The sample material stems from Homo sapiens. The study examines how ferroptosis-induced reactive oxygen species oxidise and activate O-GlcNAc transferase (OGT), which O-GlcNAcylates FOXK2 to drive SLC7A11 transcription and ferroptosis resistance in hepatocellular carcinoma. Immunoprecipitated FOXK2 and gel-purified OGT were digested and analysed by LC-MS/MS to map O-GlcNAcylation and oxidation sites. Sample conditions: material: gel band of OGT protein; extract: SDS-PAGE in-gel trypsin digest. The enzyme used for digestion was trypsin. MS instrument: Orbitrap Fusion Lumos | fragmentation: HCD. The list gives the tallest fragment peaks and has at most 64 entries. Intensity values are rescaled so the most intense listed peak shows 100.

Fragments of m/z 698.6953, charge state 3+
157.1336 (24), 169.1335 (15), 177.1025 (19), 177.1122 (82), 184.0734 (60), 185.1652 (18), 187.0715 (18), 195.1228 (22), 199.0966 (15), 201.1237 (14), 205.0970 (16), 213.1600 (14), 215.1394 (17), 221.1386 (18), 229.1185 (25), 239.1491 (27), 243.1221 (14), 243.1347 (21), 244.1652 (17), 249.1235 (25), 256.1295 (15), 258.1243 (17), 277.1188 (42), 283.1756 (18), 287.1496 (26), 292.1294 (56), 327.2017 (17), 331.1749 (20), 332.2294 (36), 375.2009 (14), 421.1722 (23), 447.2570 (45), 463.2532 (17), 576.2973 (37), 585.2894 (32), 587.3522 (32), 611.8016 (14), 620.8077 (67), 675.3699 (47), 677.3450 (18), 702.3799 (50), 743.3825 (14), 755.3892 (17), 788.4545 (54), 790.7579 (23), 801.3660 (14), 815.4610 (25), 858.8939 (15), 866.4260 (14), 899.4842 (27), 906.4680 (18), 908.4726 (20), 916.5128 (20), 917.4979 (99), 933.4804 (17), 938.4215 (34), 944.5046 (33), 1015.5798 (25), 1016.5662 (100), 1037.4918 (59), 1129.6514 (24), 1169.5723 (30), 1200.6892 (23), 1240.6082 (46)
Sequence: no peptide assigned
Observed mass: 2093.064 Da
A peptide near this m/z would explain some peaks: SGFEPASLKEEVGEEAIVELVENGKK [z=4] - b3 292.13, y3 332.23, b4 421.17, y8 916.51, y9 1015.58